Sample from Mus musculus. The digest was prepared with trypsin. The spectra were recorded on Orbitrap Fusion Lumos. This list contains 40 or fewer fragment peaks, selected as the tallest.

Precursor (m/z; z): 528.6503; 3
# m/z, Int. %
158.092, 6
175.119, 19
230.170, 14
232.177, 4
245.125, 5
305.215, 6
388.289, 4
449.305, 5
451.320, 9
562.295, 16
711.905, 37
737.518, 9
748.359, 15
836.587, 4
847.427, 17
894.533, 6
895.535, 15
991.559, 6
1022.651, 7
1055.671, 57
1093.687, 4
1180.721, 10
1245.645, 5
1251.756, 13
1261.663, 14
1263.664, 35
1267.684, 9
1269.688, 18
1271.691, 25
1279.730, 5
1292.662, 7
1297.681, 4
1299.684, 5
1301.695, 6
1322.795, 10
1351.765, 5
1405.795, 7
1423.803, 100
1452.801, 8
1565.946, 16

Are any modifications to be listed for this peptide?
Yes, this peptide has a TMTpro tag on the N-terminus and a TMTpro tag on K1.

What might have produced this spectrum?
(tmtpro)-K(tmtpro)VGEASAASR [high]

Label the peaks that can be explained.
158.092 [y1-NH3], 175.119 [y1], 245.125 [y2-NH3], 305.215 [whole tag], 562.295 [y6], 737.518 [b1], 748.359 [y8], 836.587 [b2], 847.427 [y9], 1022.651 [b4], 1093.687 [b5], 1180.721 [b6], 1251.756 [b7], 1322.795 [b8]

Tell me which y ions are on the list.
y1, y6, y8 and y9.

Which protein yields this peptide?
Huntingtin (Htt, P42859), residues 1182 to 1191.

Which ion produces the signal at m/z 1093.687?
m/z 1093.687 = b5; the first 5 residues (KVGEA), charge 1+.

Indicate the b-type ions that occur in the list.
b1, b2, b4, b5, b6, b7 and b8.